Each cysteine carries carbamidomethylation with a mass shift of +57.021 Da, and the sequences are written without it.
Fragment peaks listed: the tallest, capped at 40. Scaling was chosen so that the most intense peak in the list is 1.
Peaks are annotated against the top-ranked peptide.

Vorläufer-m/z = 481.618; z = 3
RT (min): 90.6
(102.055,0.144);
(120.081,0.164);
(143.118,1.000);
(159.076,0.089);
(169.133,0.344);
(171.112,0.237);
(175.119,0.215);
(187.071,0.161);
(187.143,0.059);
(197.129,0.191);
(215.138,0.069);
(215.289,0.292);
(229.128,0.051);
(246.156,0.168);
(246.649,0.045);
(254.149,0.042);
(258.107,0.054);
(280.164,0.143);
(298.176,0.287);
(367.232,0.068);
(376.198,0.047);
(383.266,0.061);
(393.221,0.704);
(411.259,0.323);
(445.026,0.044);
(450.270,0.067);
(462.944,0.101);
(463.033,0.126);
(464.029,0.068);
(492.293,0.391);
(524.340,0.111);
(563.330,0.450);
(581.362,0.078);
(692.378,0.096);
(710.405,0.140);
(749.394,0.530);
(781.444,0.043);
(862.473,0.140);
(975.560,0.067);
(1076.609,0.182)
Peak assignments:
y1: 175.119
y2: 246.156
y3: 393.221
y4: 492.293
y4++: 246.649
y5: 563.330
y6: 692.378
y7: 749.394
y8: 862.473
y9: 975.560
y10: 1076.609
b2: 171.112
b4: 367.232
b6: 581.362
y2-NH3: 229.128
y3-NH3: 376.198
b5-H2O: 450.270
a2: 143.118
internal-GE-CO: 159.076
internal-PV-CO: 169.133
internal-GE: 187.071
internal-TL-CO: 187.143
internal-PV: 197.129
internal-TL: 215.138
internal-GEA: 258.107
internal-PVT-H2O: 280.164
internal-PVT: 298.176
internal-IPVT: 411.259
internal-PVTLI: 524.340
imm. E: 102.055
imm. F: 120.081
Peptide call: GIPVTLIGEAVFAR
Assignment confidence: very strong
Modified residues: none
Theoretical neutral mass: 1441.8293 Da
Bond coverage: 11 of 13
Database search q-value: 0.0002
Order not shown by the fragments: G1-I2, P3-V4

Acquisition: Enzymatic digestion was performed using trypsin. Tandem mass spectra were obtained on Q Exactive HF-X by means of HCD fragmentation.